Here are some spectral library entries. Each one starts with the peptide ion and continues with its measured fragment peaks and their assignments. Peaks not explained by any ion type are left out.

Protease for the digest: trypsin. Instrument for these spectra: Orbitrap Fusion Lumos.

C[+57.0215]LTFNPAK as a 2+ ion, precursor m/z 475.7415
120.081 18 F immonium
129.102 9 y1-H2O
130.086 8 y1-NH3
133.043 20 a1
141.102 2 PA-CO internal
147.113 16 y1
169.096 4 PA internal
201.124 2 y2-NH3
212.102 4 NP internal
218.149 6 y2
221.128 5 TF-CO internal
234.123 2 FN-CO internal
246.127 100 a2
249.124 4 TF internal
262.118 25 FN internal
274.122 11 b2
283.140 3 NPA internal
297.191 3 y3-H2O
315.202 63 y3
357.159 3 b3-H2O
375.168 9 b3
411.235 2 y4-H2O
412.218 6 y4-NH3
429.245 14 y4
504.229 3 b4-H2O
576.312 12 y5
619.256 7 b5-NH3
636.276 4 b5
659.347 3 y6-H2O
677.360 65 y6
790.443 10 y7
Assignment confidence: 0.99